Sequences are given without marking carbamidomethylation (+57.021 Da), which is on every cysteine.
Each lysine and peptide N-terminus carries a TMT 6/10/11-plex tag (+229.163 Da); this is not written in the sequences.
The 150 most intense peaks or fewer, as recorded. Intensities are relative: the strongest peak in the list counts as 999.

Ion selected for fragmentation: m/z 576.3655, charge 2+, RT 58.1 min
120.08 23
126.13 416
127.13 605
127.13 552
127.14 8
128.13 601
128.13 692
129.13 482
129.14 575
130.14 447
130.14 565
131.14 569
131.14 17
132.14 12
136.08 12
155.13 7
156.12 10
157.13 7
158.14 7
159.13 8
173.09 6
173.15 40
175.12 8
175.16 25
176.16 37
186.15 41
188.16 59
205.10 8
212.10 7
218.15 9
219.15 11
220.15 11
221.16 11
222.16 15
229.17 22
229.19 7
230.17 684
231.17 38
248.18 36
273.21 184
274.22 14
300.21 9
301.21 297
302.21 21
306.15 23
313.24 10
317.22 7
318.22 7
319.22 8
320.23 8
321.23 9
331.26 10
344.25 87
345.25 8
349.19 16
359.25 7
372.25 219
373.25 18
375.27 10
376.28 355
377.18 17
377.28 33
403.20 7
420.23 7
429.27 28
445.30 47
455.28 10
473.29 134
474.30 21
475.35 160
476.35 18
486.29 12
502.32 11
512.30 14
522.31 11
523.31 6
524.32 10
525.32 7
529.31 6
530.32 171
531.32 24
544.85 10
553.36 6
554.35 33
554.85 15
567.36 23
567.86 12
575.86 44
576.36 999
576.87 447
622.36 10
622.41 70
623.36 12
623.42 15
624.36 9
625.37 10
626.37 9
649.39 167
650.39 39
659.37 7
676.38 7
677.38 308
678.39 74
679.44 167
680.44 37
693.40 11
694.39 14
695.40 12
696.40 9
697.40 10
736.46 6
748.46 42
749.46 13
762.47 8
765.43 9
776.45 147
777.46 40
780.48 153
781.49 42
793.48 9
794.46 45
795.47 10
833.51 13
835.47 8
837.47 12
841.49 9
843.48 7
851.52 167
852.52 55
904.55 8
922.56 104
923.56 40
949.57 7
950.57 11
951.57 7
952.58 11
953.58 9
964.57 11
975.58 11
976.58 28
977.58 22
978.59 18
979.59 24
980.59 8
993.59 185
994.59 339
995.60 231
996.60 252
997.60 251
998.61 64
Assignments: 120.08 Imm-F | 126.13 reporter ion | 127.13 reporter ion | 127.13 reporter ion | 127.14 reporter ion | 128.13 reporter ion | 128.13 reporter ion | 129.13 reporter ion | 129.14 reporter ion | 130.14 reporter ion | 130.14 reporter ion | 131.14 reporter ion | 131.14 reporter ion | 132.14 reporter ion iso1 | 173.09 int(AT) | 205.10 int(GF) | 230.17 tag ion | 231.17 tag ion iso1 | 273.21 a1 | 274.22 a1 iso1 | 301.21 b1 | 302.21 b1 iso1 | 306.15 int(TGF) | 344.25 a2 | 345.25 a2 iso1 | 359.25 y1-NH3 | 372.25 b2 | 373.25 b2 iso1 | 376.28 y1 | 377.18 int(ATGF) | 377.28 y1 iso1 | 445.30 a3 | 455.28 b3-H2O | 473.29 b3 | 474.30 b3 iso1 | 475.35 y2 | 476.35 y2 iso1 | 502.32 a4 | 512.30 b4-H2O | 530.32 b4 | 531.32 b4 iso1 | 567.36 prec-H2O++ | 567.86 prec-H2O++ iso1 | 576.36 prec++ | 576.87 prec++ iso1 | 622.41 y3 | 623.42 y3 iso1 | 649.39 a5 | 650.39 a5 iso1 | 659.37 b5-H2O | 677.38 b5 | 678.39 b5 iso1 | 679.44 y4 | 680.44 y4 iso1 | 748.46 a6 | 749.46 a6 iso1 | 762.47 y5-H2O | 776.45 b6 | 777.46 b6 iso1 | 780.48 y5 | 781.49 y5 iso1 | 833.51 y6-H2O | 851.52 y6 | 852.52 y6 iso1
Possible sequences: {"AATGFVK": "99%"}
PTMs: only the fixed ones; Monoisotopic mass: 1150.7116 Da; Error: +4.2 ppm; Backbone bonds with an ion: 6 of 6; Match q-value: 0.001; Protein: Alpha-synuclein (Snca, O55042); Species: Mus musculus; Observed mass: 1150.716 Da; Termini: one end was not made by the enzyme

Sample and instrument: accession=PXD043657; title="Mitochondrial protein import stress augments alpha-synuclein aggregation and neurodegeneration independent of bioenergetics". The biological material was derived from Mus musculus. Sample conditions: material: spinal cord, Triton X-100 insoluble fraction; extract: 0.5% Triton X-100 insoluble fraction. The proteins underwent trypsin digestion. The instrument in this experiment was Orbitrap Fusion Lumos.